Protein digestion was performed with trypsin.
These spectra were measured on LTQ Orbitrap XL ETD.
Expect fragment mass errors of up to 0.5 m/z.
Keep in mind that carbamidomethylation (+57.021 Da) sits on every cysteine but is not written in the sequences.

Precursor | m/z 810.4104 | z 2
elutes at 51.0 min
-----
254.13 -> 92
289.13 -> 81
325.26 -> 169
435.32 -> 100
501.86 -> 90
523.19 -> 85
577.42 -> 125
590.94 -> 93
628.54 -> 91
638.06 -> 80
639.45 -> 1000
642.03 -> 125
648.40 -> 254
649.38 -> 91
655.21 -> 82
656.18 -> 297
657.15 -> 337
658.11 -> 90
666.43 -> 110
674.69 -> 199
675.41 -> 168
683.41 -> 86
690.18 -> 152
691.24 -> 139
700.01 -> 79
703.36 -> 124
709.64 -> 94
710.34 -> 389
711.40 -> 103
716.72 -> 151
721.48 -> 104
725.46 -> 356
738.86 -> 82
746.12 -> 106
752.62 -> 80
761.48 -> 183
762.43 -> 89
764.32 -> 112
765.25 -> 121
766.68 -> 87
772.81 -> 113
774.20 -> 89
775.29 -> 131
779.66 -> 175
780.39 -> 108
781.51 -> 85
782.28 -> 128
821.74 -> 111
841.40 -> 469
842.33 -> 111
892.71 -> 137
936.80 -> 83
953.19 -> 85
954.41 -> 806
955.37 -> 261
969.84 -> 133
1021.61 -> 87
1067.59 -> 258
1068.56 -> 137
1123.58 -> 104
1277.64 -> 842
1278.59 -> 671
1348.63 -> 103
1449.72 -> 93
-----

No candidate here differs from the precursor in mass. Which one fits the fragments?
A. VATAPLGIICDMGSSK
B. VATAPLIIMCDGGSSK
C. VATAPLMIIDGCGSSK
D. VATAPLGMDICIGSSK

B: VATAPLIIMCDGGSSK. The b and y ions that match come to 8 for A, 14 for B, 10 for C and 10 for D.

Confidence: confident
Peak labels: y5 435.32; y7 710.34; y8 841.40; y9 954.41; y10 1067.59; y11++ 590.94; y12 1277.64; y12++ 639.45; y13 1348.63; y14 1449.72; y14++ 725.46; b7 666.43; b8 779.66; b3-H2O 254.13; b4-H2O 325.26; b7-H2O 648.40; b7-H2O iso1 649.38; y7 iso1 711.40; y8 iso1 842.33; y9 iso1 955.37; y10 iso1 1068.56; y12 iso1 1278.59